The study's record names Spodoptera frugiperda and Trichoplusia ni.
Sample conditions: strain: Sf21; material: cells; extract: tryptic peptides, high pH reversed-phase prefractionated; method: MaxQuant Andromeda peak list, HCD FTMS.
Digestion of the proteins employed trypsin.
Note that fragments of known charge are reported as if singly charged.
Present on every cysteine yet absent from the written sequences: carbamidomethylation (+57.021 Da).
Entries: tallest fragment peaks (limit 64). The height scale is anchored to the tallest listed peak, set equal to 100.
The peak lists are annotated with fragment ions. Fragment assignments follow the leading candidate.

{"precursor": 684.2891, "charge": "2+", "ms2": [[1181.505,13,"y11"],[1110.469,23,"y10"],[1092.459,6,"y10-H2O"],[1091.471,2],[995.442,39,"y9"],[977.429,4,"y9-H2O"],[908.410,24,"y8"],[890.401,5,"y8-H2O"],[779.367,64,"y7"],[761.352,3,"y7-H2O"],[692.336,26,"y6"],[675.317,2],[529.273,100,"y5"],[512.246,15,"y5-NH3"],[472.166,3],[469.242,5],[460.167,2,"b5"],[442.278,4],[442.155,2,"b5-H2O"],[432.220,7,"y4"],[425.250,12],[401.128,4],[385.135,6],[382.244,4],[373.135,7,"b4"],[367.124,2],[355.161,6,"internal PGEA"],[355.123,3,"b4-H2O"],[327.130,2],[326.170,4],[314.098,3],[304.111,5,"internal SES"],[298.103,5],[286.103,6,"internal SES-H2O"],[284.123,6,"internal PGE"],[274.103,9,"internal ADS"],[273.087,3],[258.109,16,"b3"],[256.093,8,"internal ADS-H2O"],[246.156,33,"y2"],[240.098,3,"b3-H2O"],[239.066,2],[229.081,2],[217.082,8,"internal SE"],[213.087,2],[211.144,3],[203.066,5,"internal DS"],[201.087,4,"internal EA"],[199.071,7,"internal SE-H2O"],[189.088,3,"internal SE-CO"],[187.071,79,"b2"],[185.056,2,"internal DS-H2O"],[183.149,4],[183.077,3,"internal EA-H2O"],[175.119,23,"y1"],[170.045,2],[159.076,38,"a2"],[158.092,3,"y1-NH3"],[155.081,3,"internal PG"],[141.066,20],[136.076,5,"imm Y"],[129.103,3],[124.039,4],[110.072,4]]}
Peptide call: GEADSESYPGEAR - 0.99
Mods: none
Calculated monoisotopic mass: 1366.5637 Da
Precursor error: -0.0 ppm
Cleavages seen: 10 of 12
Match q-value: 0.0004
Neutral mass: 1366.564 Da